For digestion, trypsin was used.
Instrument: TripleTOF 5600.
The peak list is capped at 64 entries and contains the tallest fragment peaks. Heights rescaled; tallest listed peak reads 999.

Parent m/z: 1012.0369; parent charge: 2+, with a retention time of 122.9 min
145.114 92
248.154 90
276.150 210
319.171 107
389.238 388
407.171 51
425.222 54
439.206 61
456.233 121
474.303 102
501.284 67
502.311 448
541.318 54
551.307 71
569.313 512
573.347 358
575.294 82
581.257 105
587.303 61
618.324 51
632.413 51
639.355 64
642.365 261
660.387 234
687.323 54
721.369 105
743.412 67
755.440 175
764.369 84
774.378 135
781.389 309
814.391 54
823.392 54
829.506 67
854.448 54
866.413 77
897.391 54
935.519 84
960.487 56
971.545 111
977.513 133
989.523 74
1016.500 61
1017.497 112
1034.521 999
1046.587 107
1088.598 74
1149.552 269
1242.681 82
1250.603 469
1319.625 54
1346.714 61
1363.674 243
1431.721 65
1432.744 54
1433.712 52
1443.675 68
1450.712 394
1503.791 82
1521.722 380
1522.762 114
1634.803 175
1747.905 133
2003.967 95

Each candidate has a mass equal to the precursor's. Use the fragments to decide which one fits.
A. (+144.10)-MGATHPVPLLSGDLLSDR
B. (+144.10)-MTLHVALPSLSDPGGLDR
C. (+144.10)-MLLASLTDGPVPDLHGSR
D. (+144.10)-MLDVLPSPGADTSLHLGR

C, peptide (+144.10)-MLLASLTDGPVPDLHGSR. b and y ion matches: 3 for A, 3 for B, 19 for C and 3 for D.

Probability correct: 99%
Peak assignments: 248.15 = a1, 276.15 = b1, 319.17 = y3, 389.24 = b2, 439.21 = y4-NH3, 456.23 = y4, 502.31 = b3, 551.31 = y5-H2O, 569.31 = y5, 573.35 = b4, 575.29 = y11++, 642.37 = b5-H2O, 660.39 = b5, 764.37 = y7-NH3, 781.39 = y7, 960.49 = y9-NH3, 971.55 = b8-H2O, 977.51 = y9, 989.52 = b8, 1017.50 = y10-NH3, 1034.52 = y10, 1046.59 = b9, 1149.55 = y11, 1242.68 = b11, 1250.60 = y12, 1363.67 = y13, 1432.74 = y14-H2O, 1433.71 = y14-NH3, 1450.71 = y14, 1747.91 = y17